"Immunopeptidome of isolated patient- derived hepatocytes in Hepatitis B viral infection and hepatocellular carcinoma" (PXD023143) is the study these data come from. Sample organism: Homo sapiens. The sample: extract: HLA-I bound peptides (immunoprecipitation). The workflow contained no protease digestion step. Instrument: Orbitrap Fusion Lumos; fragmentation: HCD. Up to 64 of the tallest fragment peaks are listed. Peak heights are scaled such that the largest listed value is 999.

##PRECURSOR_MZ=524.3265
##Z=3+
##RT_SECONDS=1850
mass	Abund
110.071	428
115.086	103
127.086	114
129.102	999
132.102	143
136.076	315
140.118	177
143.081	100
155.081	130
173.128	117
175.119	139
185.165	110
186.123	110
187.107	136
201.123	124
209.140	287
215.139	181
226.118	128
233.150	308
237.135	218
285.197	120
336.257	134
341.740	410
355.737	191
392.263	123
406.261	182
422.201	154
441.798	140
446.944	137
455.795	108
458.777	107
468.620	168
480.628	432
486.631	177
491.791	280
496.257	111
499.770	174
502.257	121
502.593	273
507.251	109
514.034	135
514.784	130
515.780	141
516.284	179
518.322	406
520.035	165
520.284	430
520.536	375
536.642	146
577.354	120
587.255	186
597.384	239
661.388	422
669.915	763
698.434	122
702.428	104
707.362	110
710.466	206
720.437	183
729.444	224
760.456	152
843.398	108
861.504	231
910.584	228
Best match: VGRKGVITVKDGKTL - 0.99
Modifications: none
Calculated monoisotopic mass: 1569.9566 Da
Intensity explained: 38%
Organism: Homo sapiens
Neutral mass: 1569.958 Da
Stretches of unproven order: V1-V6, K10-D11, G12-K13
Ions assigned: a2 (129.102), y1 (132.102), y4-NH3^2 (201.123), y2-H2O (215.139), y2 (233.150), b7^2 (355.737), b8^2 (406.261), b9^2 (455.795), p-H2O^3 (518.322), b11^2 (577.354), b6 (597.384), y6 (661.388), b13^2 (669.915), b7 (710.466), b14^2 (720.437), y7 (760.456), y8 (861.504), b9 (910.584)